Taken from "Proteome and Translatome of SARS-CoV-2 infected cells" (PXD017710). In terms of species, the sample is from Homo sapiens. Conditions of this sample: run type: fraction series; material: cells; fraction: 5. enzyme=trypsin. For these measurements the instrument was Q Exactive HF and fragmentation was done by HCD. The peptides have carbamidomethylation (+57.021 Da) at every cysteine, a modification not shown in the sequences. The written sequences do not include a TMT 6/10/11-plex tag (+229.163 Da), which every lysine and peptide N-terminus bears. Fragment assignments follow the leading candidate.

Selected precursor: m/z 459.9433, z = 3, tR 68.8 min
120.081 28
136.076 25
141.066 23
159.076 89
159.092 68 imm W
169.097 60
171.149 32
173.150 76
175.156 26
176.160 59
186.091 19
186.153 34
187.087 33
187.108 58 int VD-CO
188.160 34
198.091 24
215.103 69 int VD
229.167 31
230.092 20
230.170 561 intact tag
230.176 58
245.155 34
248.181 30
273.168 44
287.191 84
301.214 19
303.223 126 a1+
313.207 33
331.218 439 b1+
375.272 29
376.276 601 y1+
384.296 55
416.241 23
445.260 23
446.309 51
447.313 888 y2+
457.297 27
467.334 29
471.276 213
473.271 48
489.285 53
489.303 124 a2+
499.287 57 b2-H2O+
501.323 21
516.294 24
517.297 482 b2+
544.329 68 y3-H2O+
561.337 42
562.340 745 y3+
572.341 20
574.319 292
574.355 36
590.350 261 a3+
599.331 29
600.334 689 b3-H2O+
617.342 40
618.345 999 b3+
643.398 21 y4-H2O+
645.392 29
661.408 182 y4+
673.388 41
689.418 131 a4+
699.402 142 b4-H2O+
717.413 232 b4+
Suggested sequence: TWTVVDAK
Probability correct: 0.99
Next best: none in contention
Modified residues: only the fixed ones
Chemical formula: C58[13C]8H106N12[15N]2O17
Error: +0.8 ppm
Explained intensity: 77%
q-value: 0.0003
Protein match: X-ray repair cross-complementing protein 5 (XRCC5, P13010)
Protein's organism: Homo sapiens
Precursor neutral mass: 1376.808 Da